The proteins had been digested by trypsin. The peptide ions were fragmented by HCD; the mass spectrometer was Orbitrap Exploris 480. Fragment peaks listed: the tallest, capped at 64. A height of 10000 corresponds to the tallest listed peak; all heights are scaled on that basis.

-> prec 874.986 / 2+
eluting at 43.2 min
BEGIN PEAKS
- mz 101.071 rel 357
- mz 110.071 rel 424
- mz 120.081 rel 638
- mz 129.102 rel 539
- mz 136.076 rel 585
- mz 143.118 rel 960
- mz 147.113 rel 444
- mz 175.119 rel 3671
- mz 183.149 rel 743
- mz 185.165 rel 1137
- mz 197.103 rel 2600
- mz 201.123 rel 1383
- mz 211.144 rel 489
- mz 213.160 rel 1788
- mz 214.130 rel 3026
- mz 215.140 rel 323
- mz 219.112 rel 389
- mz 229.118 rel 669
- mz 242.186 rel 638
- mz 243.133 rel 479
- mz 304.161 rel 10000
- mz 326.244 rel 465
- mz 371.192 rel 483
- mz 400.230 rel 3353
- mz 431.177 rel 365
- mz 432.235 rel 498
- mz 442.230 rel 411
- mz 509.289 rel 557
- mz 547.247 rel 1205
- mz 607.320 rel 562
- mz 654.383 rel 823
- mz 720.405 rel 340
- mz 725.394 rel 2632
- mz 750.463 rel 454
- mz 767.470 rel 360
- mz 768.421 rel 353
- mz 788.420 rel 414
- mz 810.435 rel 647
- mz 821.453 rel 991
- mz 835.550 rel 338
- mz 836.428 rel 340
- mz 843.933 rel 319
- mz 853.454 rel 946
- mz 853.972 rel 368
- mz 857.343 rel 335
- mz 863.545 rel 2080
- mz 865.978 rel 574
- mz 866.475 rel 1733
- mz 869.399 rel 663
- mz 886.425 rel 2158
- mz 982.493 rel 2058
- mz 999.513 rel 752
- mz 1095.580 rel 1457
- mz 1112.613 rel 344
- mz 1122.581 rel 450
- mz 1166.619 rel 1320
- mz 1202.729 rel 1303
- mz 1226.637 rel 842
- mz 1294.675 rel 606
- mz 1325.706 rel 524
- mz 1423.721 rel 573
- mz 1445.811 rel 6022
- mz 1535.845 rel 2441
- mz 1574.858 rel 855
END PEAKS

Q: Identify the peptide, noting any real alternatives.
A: GRPIVNLLPLEQDER
Match probability: 99%

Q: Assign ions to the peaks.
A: y1 at 175.119, y2 at 304.161, y4 at 547.247, y7 at 886.425, y8 at 999.513, y10 at 1226.637, y11 at 1325.706, y13 at 1535.845, y13^2 at 768.421, b2 at 214.130, b7 at 750.463, b8 at 863.545, b11 at 1202.729, b13 at 1445.811, b14 at 1574.858, y7-NH3 at 869.399, b2-NH3 at 197.103, a8 at 835.550, prec-H2O^2 at 865.978, prec-NH3^2 at 866.475, int PI-CO at 183.149, int IV-CO at 185.165, int PI at 211.144, int IV at 213.160, int LE-CO at 215.140, int LE at 243.133, int LEQ at 371.192, imm Q at 101.071

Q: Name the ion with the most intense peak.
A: The peak at m/z 304.161 is y2: the last 2 residues (ER), charge 1+.

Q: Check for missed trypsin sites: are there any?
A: None.

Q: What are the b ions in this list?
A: b2, b7, b8, b11, b13 and b14.

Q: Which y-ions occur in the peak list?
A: y1, y2, y4, y7, y8, y10, y11 and y13.